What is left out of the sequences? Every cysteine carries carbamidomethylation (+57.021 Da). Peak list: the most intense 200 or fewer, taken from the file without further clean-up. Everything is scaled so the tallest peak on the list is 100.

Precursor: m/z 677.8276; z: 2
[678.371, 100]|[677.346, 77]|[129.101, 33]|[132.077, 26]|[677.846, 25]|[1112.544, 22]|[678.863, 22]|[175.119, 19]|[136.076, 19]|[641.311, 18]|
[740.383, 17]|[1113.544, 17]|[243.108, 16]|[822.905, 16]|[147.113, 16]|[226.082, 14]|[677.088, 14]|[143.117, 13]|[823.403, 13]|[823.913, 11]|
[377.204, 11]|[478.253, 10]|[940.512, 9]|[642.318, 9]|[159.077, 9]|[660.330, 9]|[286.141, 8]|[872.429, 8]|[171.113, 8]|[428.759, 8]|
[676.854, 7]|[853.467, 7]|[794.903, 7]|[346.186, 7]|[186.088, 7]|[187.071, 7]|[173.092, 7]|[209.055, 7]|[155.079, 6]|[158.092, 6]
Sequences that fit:
1. NQGDSLVYTTEK (99%)
Mods: none | Elemental formula: C57H91N15O23 | Calculated monoisotopic mass: 1353.6412 Da | Explained intensity: 35% | Stretches of unproven order: N1-Q2, G3-D4, T10-E11
Identified fragments: y1-H2O = 129.101, Y immonium = 136.076, y1 = 147.113, int QG-CO = 158.092, int QG = 186.088, b2-NH3 = 226.082, b2 = 243.108, y3 = 377.204, y4 = 478.253, y5 = 641.311, y5 isotope = 642.318, y6 = 740.383, y7 = 853.467, y8 = 940.512, y10 = 1112.544, y10 isotope = 1113.544

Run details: Sample conditions: material: tomb wall material. Enzyme used for proteolysis: trypsin. The instrument in this experiment was Orbitrap Exploris 480.